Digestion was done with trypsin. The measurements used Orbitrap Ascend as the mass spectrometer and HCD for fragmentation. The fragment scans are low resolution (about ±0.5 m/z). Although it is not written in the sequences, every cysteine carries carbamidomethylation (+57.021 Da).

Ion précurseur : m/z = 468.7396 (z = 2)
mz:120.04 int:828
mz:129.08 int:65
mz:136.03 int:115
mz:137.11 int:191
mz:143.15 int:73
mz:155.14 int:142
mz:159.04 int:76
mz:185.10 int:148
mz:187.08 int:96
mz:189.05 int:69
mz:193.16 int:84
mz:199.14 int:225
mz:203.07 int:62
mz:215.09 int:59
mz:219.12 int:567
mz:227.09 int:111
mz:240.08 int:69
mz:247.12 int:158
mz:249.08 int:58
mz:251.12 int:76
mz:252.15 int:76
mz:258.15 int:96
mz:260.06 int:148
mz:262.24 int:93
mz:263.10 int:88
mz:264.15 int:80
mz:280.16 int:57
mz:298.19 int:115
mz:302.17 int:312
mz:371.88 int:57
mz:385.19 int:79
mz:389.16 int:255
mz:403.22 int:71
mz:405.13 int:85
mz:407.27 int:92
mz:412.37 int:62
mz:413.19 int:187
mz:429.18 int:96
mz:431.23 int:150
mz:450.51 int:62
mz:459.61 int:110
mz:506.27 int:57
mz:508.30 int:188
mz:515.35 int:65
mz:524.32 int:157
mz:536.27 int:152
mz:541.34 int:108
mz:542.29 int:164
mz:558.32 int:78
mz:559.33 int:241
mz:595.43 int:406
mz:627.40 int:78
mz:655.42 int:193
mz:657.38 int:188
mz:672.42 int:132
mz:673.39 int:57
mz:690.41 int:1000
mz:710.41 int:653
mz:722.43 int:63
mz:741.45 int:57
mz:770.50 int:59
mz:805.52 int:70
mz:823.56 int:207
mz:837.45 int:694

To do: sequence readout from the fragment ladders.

Neutral precursor mass: 935.465 Da, from m/z 468.7396 at charge 2+.

y ladder, read from the C-terminal end, beginning with water plus a proton (19.018):
y ion 155.14: +136.12 = a gap, left open
y ion 302.17: +147.03 = F
y ion 431.23: +129.06 = E
y ion 559.33: +128.10 = K/Q
y ion 690.41: +131.08 = M
y ion 837.45: +147.04 = F
How far from the last y ion to MH+? 99.02 = V

In the b series, reading runs from the N-terminus and begins at a proton (1.007):
b2 247.12: +246.11 = a mass that would fit D + M, or F + V, or M(+15.99) + V
b4 506.27: +259.15 = a mass that would fit C(+57.02) + V, or K/Q + M
Subtracting water and the last b ion from MH+: 412.19 = a gap, left open

Partial sequence: VFM(K/Q)EF[136.12].

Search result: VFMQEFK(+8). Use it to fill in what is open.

- K(+8): calculated 136.109, observed 136.12
Peptide mass: 935.467 Da (calculated).

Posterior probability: 0.99
Peaks accounted for: imm(F) (120.04), y1-H2O (137.11), y1 (155.14), a2 (219.12), b2 (247.12), y4^2+ (280.16), y2 (302.17), y3-H2O (413.19), y3 (431.23), precursor-H2O^2+ (459.61), b4 (506.27), y4-H2O (541.34), y4-NH3 (542.29), y4 (559.33), y5 (690.41), y6 (837.45)